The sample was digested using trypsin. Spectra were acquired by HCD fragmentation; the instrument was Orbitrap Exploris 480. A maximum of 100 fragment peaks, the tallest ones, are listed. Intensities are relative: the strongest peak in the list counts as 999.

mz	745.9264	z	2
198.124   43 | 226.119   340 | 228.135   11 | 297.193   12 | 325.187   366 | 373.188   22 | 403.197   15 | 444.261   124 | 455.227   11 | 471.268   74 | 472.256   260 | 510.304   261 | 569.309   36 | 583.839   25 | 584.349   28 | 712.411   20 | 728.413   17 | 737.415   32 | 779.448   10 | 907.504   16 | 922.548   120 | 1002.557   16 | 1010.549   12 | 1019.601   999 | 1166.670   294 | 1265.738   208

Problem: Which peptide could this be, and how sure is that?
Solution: PQVFPPLQIPQAR [0.99]

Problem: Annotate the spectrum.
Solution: a2 at 198.12 | b2 at 226.12 | internal QV at 228.14 | a3 at 297.19 | b3 at 325.19 | a4 at 444.26 | b4-NH3 at 455.23 | y4 at 471.27 | b4 at 472.26 | y9++ at 510.30 | b5 at 569.31 | y10++ at 583.84 | y5 at 584.35 | y6 at 712.41 | prec-NH3++ at 737.42 | b7 at 779.45 | b8 at 907.50 | y8 at 922.55 | y9 at 1019.60 | y10 at 1166.67 | y11 at 1265.74

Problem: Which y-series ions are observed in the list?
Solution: y4, y5, y6, y8, y9, y10 and y11.

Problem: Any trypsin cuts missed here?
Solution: No.

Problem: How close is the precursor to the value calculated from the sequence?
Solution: The m/z should be 745.9275 in theory, so the error is -1.5 ppm.